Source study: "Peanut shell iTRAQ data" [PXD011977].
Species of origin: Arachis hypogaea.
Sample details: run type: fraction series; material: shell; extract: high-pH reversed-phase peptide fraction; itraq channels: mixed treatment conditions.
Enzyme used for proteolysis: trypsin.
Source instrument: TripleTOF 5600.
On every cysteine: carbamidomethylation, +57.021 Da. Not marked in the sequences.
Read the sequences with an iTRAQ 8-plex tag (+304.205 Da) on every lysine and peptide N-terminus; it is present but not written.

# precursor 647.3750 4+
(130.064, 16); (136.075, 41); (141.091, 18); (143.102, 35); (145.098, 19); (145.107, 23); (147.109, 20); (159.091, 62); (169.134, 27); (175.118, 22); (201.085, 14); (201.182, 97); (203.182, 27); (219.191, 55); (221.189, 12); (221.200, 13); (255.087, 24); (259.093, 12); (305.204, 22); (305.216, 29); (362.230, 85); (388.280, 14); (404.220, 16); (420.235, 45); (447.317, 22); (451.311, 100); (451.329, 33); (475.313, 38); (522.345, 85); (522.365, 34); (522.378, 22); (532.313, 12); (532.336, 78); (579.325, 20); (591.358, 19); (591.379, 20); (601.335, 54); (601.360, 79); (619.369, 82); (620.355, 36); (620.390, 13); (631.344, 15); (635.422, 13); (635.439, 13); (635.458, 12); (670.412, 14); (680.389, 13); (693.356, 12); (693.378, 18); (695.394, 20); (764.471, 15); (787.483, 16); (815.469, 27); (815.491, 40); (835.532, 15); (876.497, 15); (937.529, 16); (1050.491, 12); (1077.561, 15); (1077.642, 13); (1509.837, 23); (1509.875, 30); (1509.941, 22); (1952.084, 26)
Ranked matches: {"GLGSPVFDKLEAELAK": "probable", "GIGSPVFDKLEAELAK": "outside chance"}
The sequence fits with Ile and with Leu.
Chemical formula: C97[13C]21H196N27[15N]3O33
Explained intensity: 38%
Cleavages seen: 12 of 15
Neutral mass: 2585.471 Da
Peak annotations under the best match: 451.311 = y1, 362.230 = b1, 619.369 = b4, 601.360 = b4-H2O, 532.336 = b3, 815.491 = b6, 475.313 = b2, 522.365 = y2, 1509.875 = b9, 1952.084 = b13, 447.317 = a2, 1509.941 = y8, 591.358 = y10+++, 764.471 = y4, 876.497 = b11++, 835.532 = y5, 635.439 = y3, 1077.642 = y7